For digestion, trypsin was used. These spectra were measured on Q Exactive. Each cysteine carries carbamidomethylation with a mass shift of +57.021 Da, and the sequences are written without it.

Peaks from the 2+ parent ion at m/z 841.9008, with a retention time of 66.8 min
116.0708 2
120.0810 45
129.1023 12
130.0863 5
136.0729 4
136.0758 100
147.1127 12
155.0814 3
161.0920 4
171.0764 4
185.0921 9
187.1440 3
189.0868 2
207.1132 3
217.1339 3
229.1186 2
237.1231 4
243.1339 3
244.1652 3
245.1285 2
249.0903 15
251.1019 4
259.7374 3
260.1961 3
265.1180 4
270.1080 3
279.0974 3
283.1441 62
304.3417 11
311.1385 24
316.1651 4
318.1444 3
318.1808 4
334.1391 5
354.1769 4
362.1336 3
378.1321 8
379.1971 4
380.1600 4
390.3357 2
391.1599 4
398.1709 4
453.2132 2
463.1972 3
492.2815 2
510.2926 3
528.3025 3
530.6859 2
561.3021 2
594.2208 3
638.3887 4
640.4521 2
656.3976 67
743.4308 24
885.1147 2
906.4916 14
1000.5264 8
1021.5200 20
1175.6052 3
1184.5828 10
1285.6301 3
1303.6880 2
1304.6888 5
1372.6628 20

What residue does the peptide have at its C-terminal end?
K = lysine.

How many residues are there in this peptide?
The peptide has 14 residues.

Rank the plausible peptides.
YFSTYDYSPPTTIK
Conf.: 0.99

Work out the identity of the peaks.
{"imm Y": 136.0758, "y6": 656.3976, "a2": 283.1441, "imm F": 120.0810, "b2": 311.1385, "y7": 743.4308, "y12": 1372.6628, "y9": 1021.5200, "y8": 906.4916, "y1-H2O": 129.1023, "y1": 147.1127, "y10": 1184.5828, "SP internal": 185.0921, "y1-NH3": 130.0863, "TY-CO internal": 237.1231, "ST-CO internal": 161.0920, "b3-H2O": 380.1600, "TY internal": 265.1180, "y6-H2O": 638.3887, "YS internal": 251.1019, "ST-H2O internal": 171.0764, "b3": 398.1709, "YD internal": 279.0974, "y2": 260.1961, "y11": 1285.6301, "PPTTI internal": 510.2926, "ST internal": 189.0868}

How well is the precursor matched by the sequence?
The calculated m/z is 841.9011, so the error is -0.3 ppm.